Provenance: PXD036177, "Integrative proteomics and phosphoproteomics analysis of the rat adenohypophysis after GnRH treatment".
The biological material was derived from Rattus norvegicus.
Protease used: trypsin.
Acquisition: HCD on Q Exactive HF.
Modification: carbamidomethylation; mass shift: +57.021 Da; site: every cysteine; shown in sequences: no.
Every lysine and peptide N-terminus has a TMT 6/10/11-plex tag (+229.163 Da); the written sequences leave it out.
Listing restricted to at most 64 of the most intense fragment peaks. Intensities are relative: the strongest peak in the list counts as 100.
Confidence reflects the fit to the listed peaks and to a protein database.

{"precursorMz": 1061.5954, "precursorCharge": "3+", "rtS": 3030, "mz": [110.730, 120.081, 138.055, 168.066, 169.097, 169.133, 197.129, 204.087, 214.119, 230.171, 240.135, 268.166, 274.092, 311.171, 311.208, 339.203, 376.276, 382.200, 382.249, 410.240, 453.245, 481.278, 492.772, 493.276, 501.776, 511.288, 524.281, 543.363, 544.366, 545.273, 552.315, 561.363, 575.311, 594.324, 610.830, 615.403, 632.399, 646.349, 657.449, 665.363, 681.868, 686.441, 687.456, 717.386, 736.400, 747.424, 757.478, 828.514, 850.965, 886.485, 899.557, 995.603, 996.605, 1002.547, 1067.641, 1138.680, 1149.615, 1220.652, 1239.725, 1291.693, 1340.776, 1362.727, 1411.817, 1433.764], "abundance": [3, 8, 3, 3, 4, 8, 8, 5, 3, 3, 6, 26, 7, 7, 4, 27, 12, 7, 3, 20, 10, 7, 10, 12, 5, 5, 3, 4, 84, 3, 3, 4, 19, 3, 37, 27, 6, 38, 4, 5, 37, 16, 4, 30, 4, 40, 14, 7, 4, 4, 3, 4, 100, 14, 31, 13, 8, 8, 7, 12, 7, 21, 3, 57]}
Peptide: AFLADPSAFAAAAPVAAATTAAPAAAAAPAK
Certainty: high, 99%
Other contenders: none found
Formula: C140[13C]8H234N34[15N]2O41 | Monoisotopic mass: 3181.7541 Da | Error: +3.2 ppm | Matched intensity: 70% | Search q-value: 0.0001 | Order not shown by the fragments: A1-L3, P6-A8, P14-A17, P29-A30
Peak annotations:
  376.276 y_1
  544.366 y_3
  615.403 y_4
  686.441 y_5
  757.478 y_6
  828.514 y_7
  899.557 y_8
  996.605 y_9
  1067.641 y_10
  1138.680 y_11
  1239.725 y_12
  1340.776 y_13
  1411.817 y_14
  561.363 b_3
  632.399 b_4
  747.424 b_5
  1002.547 b_8
  1149.615 b_9
  1220.652 b_10
  1291.693 b_11
  1362.727 b_12
  1433.764 b_13
  169.097 internal AP
  169.133 internal PV-CO
  197.129 internal PV
  214.119 internal AAA
  240.135 internal AAP
  268.166 internal APV
  311.171 internal AAAP
  339.203 internal AAPV
  410.240 internal PVAAA
  453.245 internal PAAAAA
  511.288 internal PVAAAT
  545.273 internal PSAFAA
  120.081 Imm-F
  230.171 whole tag